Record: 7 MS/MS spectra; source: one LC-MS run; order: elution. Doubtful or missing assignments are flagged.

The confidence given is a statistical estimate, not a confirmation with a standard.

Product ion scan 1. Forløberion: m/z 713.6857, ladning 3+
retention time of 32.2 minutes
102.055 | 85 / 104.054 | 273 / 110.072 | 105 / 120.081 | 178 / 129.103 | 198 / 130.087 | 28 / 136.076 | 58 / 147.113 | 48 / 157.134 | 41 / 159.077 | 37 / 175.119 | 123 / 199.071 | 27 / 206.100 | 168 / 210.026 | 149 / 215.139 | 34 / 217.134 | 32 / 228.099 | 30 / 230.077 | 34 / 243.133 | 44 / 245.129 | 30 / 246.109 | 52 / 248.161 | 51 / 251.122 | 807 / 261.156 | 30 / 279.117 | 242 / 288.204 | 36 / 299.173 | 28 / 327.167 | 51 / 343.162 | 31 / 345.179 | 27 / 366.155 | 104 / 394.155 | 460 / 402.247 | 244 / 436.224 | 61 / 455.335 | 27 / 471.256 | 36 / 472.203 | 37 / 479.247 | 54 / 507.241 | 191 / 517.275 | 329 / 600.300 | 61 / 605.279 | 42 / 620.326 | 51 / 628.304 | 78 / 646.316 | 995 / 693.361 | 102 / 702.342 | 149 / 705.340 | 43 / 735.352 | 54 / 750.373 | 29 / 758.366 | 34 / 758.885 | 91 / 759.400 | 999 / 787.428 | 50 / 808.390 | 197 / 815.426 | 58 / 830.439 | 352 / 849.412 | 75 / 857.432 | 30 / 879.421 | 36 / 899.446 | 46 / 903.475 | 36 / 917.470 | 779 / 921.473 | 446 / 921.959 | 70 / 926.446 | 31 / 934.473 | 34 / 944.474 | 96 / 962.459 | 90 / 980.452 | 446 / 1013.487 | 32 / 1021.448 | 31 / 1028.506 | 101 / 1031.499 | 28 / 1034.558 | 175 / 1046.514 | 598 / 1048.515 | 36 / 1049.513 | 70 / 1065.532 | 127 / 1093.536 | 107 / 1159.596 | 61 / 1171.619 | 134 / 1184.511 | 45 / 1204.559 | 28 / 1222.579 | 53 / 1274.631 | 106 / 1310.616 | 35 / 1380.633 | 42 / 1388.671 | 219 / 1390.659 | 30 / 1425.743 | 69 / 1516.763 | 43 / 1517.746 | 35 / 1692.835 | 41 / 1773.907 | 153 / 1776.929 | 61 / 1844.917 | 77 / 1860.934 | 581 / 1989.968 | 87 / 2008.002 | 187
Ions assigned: {"y1+ +R": 175.119, "y2+ +I": 288.204, "y3+ +N": 402.247, "y4+ +D": 517.275, "y5+ +E": 646.316, "y6+ +I": 759.400, "y7+ +A": 830.439, "y8+ +S": 917.470, "y9+ +E": 1046.514, "y10+ +I": 1159.596, "y11+ +D": 1274.631, "y12+ +N": 1388.671, "y13+ +K": 1516.763, "y13++": 758.885, "y16+ +GTV": 1773.907, "y17+ +S": 1860.934, "y18+ +F": 2008.002, "b2+ +MF": 279.117, "b9+": 980.452, "b10+ +I": 1093.536, "b11+ +E": 1222.579, "y5-H2O+": 628.304, "y9-H2O+": 1028.506, "y13-NH3++": 750.373, "y17-H2O++": 921.959, "b6-H2O+": 605.279, "b11-H2O+": 1204.559, "a2+": 251.122, "int GT": 159.077, "int IE-CO": 215.139, "int SGT-H2O": 228.099, "int ND": 230.077, "int IE": 243.133, "int SGT": 246.109, "int NDI": 343.162, "int SGTV": 345.179, "int KNDI": 471.256, "int NDIE": 472.203, "E immonium": 102.055, "M immonium": 104.054, "F immonium": 120.081}
Putative peptide: MFSGTVKNDIESAIEDNIR 0.99
Modifications: none
Calculated monoisotopic mass: 2138.0314 Da
Precursor mass error: +1.8 ppm
Share of listed intensity explained: 65%
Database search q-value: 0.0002
Source protein: HAM1-like N-terminal domain-containing protein (ACA1_113500, L8H497)
Neutral mass: 2138.035 Da

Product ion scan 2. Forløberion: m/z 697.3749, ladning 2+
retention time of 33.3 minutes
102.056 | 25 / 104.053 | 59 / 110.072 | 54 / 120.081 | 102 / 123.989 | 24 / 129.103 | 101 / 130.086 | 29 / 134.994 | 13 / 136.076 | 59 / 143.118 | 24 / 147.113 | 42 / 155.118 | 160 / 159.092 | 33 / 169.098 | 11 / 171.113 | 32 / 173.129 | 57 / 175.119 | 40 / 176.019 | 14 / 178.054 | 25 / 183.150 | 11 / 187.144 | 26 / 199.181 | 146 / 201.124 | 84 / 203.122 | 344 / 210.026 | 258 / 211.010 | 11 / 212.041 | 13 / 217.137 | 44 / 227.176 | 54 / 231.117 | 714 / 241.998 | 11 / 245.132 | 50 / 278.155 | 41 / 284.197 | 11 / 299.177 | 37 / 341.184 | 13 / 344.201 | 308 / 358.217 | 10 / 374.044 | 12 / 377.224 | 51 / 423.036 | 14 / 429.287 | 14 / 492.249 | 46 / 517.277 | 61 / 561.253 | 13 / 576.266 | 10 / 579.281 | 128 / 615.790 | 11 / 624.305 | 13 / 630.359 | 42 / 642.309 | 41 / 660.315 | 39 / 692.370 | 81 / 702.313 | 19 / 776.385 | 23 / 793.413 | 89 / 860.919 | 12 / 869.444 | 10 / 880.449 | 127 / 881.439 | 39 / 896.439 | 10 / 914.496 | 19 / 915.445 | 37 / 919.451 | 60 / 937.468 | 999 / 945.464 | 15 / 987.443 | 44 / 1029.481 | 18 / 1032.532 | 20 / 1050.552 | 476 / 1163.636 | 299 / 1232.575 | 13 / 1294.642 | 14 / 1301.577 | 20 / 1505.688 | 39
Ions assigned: {"y1+ +K": 147.113, "y2+ +M": 278.155, "y3+ +V": 377.224, "y4+ +D": 492.249, "y5+ +S": 579.281, "y6+ +I": 692.370, "y7+ +T": 793.413, "y8+ +S": 880.449, "y9+ +G": 937.468, "y10+ +I": 1050.552, "y11+ +L": 1163.636, "b2+ +VM": 231.117, "b3+ +L": 344.201, "y1-H2O+": 129.103, "y1-NH3+": 130.086, "y7-NH3+": 776.385, "y9-H2O+": 919.451, "y10-H2O+": 1032.532, "a2+": 203.122, "int IG-CO": 143.118, "int IG": 171.113, "int IS-CO": 173.129, "int LI-CO": 199.181, "int IS": 201.124, "int ML-CO": 217.137, "int LI": 227.176, "int ML": 245.132, "int LIG": 284.197, "int MLI": 358.217, "M immonium": 104.053}
Putative peptide: VMLIGSTISDVMK 0.99
Modifications: none
Calculated monoisotopic mass: 1392.7357 Da
Precursor mass error: -0.3 ppm
Share of listed intensity explained: 75%
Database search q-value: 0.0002
Source protein: Ubiquitin-like domain-containing protein (ACA1_091880, L8GIV5)
Neutral mass: 1392.735 Da

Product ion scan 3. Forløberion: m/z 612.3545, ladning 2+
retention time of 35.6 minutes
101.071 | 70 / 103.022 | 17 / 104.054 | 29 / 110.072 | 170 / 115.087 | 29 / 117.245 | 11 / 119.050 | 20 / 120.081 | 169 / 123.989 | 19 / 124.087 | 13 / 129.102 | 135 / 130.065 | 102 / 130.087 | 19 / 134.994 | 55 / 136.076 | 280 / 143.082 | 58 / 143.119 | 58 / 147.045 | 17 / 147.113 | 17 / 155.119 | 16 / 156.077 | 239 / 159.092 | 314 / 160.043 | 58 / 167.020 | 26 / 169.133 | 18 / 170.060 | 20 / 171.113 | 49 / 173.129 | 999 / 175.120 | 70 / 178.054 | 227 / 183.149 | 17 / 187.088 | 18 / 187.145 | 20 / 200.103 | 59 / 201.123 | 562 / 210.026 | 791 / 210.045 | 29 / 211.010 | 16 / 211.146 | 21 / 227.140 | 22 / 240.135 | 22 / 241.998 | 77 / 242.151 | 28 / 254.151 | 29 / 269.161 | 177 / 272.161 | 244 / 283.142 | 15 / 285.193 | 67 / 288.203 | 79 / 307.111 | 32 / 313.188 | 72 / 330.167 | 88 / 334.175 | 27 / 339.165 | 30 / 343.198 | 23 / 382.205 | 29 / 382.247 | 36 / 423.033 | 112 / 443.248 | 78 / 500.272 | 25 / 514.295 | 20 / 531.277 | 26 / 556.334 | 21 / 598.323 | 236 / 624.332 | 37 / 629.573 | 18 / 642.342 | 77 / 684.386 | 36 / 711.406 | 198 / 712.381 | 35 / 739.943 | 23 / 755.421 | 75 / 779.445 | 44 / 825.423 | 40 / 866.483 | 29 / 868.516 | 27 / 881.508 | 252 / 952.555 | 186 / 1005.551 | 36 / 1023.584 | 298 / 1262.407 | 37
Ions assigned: {"y1+ +H": 156.077, "y2+ +I": 269.161, "y3+ +I": 382.247, "y5+ +SE": 598.323, "y6+ +I": 711.406, "y8+ +GL": 881.508, "y9+ +A": 952.555, "y10+ +A": 1023.584, "b2+ +TV": 201.123, "b3+ +A": 272.161, "b4+ +A": 343.198, "b3-H2O+": 254.151, "b5-H2O+": 382.205, "a2+": 173.129, "int AA-CO": 115.087, "int AA": 143.082, "int VA-CO": 143.119, "int VA": 171.113, "int AAG": 200.103, "int VAA": 242.151, "int AAGL": 313.188, "int ISE": 330.167, "int LISE": 443.248, "H immonium": 110.072}
Putative peptide: TVAAGLISEIIH 0.99
Modifications: none
Calculated monoisotopic mass: 1222.6921 Da
Precursor mass error: +1.9 ppm
Share of listed intensity explained: 53%
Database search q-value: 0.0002
Source protein: HBS1like, putative (ACA1_207360, L8GXB6)
Neutral mass: 1222.694 Da

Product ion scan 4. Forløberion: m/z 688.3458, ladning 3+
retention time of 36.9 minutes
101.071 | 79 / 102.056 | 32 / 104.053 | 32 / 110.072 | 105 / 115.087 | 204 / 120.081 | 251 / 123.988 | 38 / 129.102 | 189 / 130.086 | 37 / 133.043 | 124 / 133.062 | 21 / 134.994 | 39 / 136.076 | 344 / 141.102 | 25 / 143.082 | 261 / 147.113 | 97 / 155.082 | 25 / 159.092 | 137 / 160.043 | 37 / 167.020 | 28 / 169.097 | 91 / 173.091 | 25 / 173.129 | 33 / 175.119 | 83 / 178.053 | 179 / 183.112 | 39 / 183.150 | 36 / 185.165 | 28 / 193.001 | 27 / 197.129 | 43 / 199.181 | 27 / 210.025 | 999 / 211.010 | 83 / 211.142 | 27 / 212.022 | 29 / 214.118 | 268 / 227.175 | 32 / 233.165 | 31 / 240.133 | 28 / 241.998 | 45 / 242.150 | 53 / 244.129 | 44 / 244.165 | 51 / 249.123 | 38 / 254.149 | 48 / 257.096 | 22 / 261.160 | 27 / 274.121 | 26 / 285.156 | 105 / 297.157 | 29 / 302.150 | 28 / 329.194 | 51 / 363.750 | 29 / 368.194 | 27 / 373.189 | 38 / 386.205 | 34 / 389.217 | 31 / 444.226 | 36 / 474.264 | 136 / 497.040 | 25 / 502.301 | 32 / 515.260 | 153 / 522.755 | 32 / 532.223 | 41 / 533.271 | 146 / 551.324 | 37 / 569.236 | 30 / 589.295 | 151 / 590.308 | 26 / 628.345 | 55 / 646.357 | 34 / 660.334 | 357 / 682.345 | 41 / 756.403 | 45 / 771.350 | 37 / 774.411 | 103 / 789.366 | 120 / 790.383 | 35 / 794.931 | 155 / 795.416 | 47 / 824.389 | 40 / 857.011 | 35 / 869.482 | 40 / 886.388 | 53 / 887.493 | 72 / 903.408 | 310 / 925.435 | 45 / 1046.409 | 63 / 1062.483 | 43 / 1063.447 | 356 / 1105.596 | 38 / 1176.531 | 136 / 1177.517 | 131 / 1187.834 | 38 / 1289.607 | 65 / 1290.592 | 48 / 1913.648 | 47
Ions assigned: {"y1+ +K": 147.113, "y4+ +NNV": 474.264, "y5+ +D": 589.295, "y6+ +A": 660.334, "y7+ +E": 789.366, "y8+ +N": 903.408, "y9+ +C(cam)": 1063.447, "y9++": 532.223, "y10+ +L": 1176.531, "y11+ +L": 1289.607, "b2+ +AA": 143.082, "b3+ +A": 214.118, "b4+ +A": 285.156, "b5+ +T": 386.205, "b6+ +F": 533.271, "b7+ +I": 646.357, "b8+ +Q": 774.411, "b9+ +L": 887.493, "y1-H2O+": 129.102, "y1-NH3+": 130.086, "y7-H2O+": 771.350, "y8-NH3+": 886.388, "y9-NH3+": 1046.409, "b5-H2O+": 368.194, "b6-H2O+": 515.260, "b7-H2O+": 628.345, "b8-H2O+": 756.403, "b9-H2O+": 869.482, "a2+": 115.087, "p-H2O+++": 682.345, "int AT-H2O": 155.082, "int AT": 173.091, "int LL-CO": 199.181, "int LL": 227.175, "int FI-CO": 233.165, "int IQ": 242.150, "int AAT": 244.129, "int TF": 249.123, "int FI": 261.160, "int LC(cam)": 274.121, "int FIQ": 389.217, "int FIQL": 502.301, "Q immonium": 101.071, "E immonium": 102.056, "F immonium": 120.081, "C(cam) immonium": 133.043}
Putative peptide: AAAATFIQLLC(cam)NEADNNVK 0.99
Modifications: carbamidomethylation on C11
Calculated monoisotopic mass: 2062.0153 Da
Precursor mass error: +0.1 ppm
Share of listed intensity explained: 55%
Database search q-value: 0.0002
Source protein: Coatomer subunit beta (ACA1_379260, L8GRY6)
Neutral mass: 2062.016 Da

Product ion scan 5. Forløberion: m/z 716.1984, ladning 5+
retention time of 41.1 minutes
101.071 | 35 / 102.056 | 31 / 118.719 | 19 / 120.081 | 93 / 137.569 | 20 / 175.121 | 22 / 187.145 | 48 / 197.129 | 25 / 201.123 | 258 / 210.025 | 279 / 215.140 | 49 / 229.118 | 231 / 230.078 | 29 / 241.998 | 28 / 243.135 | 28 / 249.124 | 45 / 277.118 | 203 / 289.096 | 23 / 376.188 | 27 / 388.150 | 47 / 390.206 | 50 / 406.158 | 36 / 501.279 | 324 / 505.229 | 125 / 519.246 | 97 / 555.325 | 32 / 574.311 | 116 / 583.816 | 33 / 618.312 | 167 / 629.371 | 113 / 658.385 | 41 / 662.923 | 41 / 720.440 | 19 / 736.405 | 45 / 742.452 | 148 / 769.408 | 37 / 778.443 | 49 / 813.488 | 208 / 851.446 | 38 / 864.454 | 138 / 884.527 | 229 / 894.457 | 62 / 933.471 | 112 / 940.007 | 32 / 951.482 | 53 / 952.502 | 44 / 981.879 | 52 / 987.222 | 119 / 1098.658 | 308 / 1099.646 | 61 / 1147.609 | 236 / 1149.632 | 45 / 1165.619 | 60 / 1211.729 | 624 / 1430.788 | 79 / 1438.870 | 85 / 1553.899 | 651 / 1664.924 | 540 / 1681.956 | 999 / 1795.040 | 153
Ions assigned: {"y1+ +R": 175.121, "y4+ +PQT": 501.279, "y5+ +K": 629.371, "y6+ +L": 742.452, "y7+ +A": 813.488, "y8+ +A": 884.527, "y10+ +TL": 1098.658, "y12++ +IL": 662.923, "y13+ +N": 1438.870, "y14+ +D": 1553.899, "y15+ +Q": 1681.956, "y16+ +I": 1795.040, "y27+++": 987.222, "b2+ +VE": 229.118, "b3+ +F": 376.188, "b4+ +E": 505.229, "b5+ +L": 618.312, "y15-NH3+": 1664.924, "a2+": 201.123, "int LT-CO": 187.145, "int VP": 197.129, "int LT": 215.140, "int DN": 230.078, "int EL": 243.135, "int EF-CO": 249.124, "int EF": 277.118, "int EFE-H2O": 388.150, "int EFE": 406.158, "int EFEL": 519.246, "Q immonium": 101.071, "E immonium": 102.056, "F immonium": 120.081}
Putative peptide: VEFELPGVPREDISLTIQDNILTLAALKPQTR 0.99
Modifications: none
Calculated monoisotopic mass: 3575.9563 Da
Precursor mass error: -0.2 ppm
Share of listed intensity explained: 69%
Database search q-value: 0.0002
Source protein: Hsp20/alpha crystallin superfamily protein (ACA1_209250, L8GZP5)
Neutral mass: 3575.956 Da

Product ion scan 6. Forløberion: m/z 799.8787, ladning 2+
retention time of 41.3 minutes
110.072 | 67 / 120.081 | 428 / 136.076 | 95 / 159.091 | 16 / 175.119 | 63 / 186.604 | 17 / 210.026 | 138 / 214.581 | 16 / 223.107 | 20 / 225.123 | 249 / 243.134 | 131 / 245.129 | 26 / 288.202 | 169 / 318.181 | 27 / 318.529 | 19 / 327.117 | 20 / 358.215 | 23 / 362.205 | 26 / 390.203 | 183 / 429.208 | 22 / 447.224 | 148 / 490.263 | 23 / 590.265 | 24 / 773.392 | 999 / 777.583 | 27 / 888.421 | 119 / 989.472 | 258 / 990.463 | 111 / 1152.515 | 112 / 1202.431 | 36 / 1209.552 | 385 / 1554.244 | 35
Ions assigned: {"y1+ +R": 175.119, "y2+ +L": 288.202, "y4+ +SD": 490.263, "y6+ +PW": 773.392, "y7+ +D": 888.421, "y8+ +T": 989.472, "y10+ +GY": 1209.552, "b2+ +(ac)-SL": 243.134, "b3+ +F": 390.203, "b4+ +G": 447.224, "b2-H2O+": 225.123, "b4-H2O+": 429.208, "a3+": 362.205, "int LFG": 318.181, "F immonium": 120.081, "Y immonium": 136.076, "W immonium": 159.091}
Putative peptide: (ac)-SLFGYTDPWSDLR 0.99
Modifications: acetylation on the N-terminus
Calculated monoisotopic mass: 1597.7413 Da
Precursor mass error: +1.0 ppm
Share of listed intensity explained: 83%
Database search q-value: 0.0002
Source protein: Hsp20/alpha crystallin superfamily protein (ACA1_390590, L8GQ10)
Neutral mass: 1597.743 Da

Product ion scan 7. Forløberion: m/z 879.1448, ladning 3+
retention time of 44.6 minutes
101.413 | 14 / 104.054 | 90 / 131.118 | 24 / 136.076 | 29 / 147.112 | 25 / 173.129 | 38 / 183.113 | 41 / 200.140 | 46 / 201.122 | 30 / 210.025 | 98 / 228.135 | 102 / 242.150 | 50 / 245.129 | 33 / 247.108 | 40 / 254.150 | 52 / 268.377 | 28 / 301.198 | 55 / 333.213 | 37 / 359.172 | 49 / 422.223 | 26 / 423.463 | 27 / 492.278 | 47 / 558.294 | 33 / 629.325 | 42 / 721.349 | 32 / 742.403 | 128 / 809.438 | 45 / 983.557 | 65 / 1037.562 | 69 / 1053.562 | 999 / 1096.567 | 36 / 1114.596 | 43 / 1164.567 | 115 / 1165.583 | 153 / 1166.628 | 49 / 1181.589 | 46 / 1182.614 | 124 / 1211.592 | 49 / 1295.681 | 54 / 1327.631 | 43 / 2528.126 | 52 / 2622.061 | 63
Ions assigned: {"y1+ +K": 147.112, "y9+": 1037.562, "y21++": 1182.614, "b2+ +VT": 201.122, "b6+": 558.294, "b7+ +A": 629.325, "b8+ +L": 742.403, "b10+ +LQ": 983.557, "b2-H2O+": 183.113, "b3-H2O+": 254.150, "a2+": 173.129, "int PFEYAL": 721.349, "M immonium": 104.054, "Y immonium": 136.076}
Putative peptide: VTASQAALLQM(ox)LNIQPFEYALAVK 0.60 / VTASQAALLQMLNIQP(ox)FEYALAVK 0.25
These differ only in where the modification sits.
Source protein: Ribosomal protein L10, putative (ACA1_271380, L8GPQ3)
Neutral mass: 2634.413 Da

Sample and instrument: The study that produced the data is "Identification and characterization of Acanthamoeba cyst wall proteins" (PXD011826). Derived from Acanthamoeba castellanii str. Neff. Proteomic identification of cyst wall proteins of Acanthamoeba castellanii from purified mature cyst walls. Biological replicates were digested in solution or in gel with trypsin or chymotrypsin and analysed by LC-MS/MS to identify lectin families. Experimental condition: strain: Neff; material: purified mature cyst walls. Digestion protease: trypsin.